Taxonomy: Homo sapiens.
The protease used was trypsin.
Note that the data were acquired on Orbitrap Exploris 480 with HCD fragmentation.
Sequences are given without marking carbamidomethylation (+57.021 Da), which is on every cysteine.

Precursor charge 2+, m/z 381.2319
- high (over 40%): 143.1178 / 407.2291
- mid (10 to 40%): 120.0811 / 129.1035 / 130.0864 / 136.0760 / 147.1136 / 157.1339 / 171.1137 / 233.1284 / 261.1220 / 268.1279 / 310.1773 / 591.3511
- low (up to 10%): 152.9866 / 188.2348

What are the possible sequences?
- AVALPYK	very likely, 95%

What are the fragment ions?
143.1178 [a2] | 407.2291 [y3] | 591.3511 [y5] | 147.1136 [y1] | 136.0760 [imm Y] | 233.1284 [int(PY-CO)] | 310.1773 [y2] | 171.1137 [b2] | 130.0864 [y1-NH3] | 129.1035 [y1-H2O] | 261.1220 [int(PY)]

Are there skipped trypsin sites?
None.

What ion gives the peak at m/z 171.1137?
m/z 171.1137 is assigned as b2, that is, the first 2 residues (AV), charge 1+.

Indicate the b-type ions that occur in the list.
b2.